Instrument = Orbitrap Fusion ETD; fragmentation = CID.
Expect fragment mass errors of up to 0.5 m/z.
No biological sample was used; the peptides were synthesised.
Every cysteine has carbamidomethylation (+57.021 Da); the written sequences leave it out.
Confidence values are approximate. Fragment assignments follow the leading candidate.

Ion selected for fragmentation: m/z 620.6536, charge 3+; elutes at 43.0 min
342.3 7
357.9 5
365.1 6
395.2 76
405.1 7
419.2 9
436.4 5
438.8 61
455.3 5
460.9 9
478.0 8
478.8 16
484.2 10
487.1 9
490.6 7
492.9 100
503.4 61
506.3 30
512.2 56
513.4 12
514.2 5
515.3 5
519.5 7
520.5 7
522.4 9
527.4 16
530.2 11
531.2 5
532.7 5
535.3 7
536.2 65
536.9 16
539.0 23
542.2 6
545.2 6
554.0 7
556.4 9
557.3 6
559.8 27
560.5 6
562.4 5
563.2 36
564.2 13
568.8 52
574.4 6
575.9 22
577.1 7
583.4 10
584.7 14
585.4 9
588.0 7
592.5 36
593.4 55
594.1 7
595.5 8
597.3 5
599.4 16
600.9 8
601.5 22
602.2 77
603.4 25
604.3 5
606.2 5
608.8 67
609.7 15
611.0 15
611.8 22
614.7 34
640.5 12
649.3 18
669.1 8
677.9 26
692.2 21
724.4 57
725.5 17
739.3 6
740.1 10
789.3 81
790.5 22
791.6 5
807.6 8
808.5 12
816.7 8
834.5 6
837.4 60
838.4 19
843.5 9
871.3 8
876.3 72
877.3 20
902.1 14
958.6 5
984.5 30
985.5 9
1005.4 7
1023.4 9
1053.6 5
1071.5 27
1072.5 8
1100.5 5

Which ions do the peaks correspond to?
| m/z | ion |
|---|---|
| 506.3 | y4 |
| 563.2 | y5 +G |
| 692.2 | y6 +E |
| 789.3 | y7 +P |
| 395.2 | y7^2 |
| 876.3 | y8 +S |
| 438.8 | y8^2 |
| 1023.4 | y9 +M[+15.9949] |
| 512.2 | y9^2 |
| 568.8 | y10^2 +I |
| 365.1 | b3 +NLH |
| 724.4 | b6 +IFV |
| 837.4 | b7 +I |
| 419.2 | b7^2 |
| 984.5 | b8 +M[+15.9949] |
| 492.9 | b8^2 |
| 1071.5 | b9 +S |
| 536.2 | b9^2 |
| 649.3 | b11^2 +PE |
| 677.9 | b12^2 +G |
| 843.5 | b15^2 +PSF |
| 1005.4 | y9-18 |
| 527.4 | b9-18^2 |
| 575.9 | b10-18^2 |
| 614.7 | p-18^3 |
| 564.2 | y5 isotope |
| 725.5 | b6 isotope |
| 790.5 | y7 isotope |
| 838.4 | b7 isotope |
| 877.3 | y8 isotope |
| 985.5 | b8 isotope |
| 1072.5 | b9 isotope |

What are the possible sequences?
NLHIFVIM[+15.9949]SPEGPSFR (0.99)

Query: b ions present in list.
b3, b6, b7, b8, b9, b11, b12 and b15.

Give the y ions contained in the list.
y4, y5, y6, y7, y8, y9 and y10.